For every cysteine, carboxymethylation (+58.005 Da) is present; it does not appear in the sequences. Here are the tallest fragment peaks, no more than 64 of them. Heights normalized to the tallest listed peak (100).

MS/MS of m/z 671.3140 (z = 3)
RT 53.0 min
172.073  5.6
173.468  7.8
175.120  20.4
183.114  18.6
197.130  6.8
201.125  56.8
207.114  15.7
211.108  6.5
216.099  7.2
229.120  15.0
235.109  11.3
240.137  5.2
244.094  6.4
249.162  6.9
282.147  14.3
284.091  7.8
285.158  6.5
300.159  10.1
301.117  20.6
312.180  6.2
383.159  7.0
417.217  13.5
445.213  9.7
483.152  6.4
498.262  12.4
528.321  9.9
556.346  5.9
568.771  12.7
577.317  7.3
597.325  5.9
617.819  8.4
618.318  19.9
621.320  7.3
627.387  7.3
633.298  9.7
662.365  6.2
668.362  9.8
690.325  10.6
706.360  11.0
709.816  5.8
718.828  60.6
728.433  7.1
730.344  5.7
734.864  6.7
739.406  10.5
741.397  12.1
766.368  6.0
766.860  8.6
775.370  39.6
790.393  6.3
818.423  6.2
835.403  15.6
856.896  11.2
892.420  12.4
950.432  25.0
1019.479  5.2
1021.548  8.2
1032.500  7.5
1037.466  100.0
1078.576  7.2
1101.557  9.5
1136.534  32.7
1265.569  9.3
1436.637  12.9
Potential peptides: {"EVAYLGNEVSDEECLKR": "99%"}
Chemical formula: C84H134N22O33S; Matched intensity: 68%; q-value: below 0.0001; From protein: N-acylneuraminate cytidylyltransferase (Cmas, Q99KK2); Organism: Mus musculus; Order taken from the database: E1-V2, G6-N7, C14-K16
Peak identities: y1 (175.120), y4 (577.317), y5 (706.360), y6 (835.403), y7 (950.432), y8 (1037.466), y9 (1136.534), y9^2+ (568.771), y10 (1265.569), y10^2+ (633.298), y12 (1436.637), y12^2+ (718.828), y13^2+ (775.370), y14^2+ (856.896), y15^2+ (892.420), b2 (229.120), b3 (300.159), y12-H2O^2+ (709.816), y13-H2O^2+ (766.368), y13-NH3^2+ (766.860), b2-H2O (211.108), b3-H2O (282.147), b4-H2O (445.213), b7-NH3 (730.344), a2 (201.125), GN internal (172.073), AY-CO internal (207.114), NE-CO internal (216.099), AY internal (235.109), NE internal (244.094), LGN internal (285.158), GNE internal (301.117)

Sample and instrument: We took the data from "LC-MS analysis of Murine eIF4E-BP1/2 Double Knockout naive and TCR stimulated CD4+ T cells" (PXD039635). Sample origin: Mus musculus. Sorted naive CD4+ T cells lysed in RIPA, run into a stacking gel band, reduced, alkylated, trypsin digested; nanoLC (C18, 3 h gradient) on Orbitrap Fusion, HCD. Sample details: material: CD4+ T cells. Digestion was done with trypsin. Measurements were performed with Orbitrap Fusion as the instrument.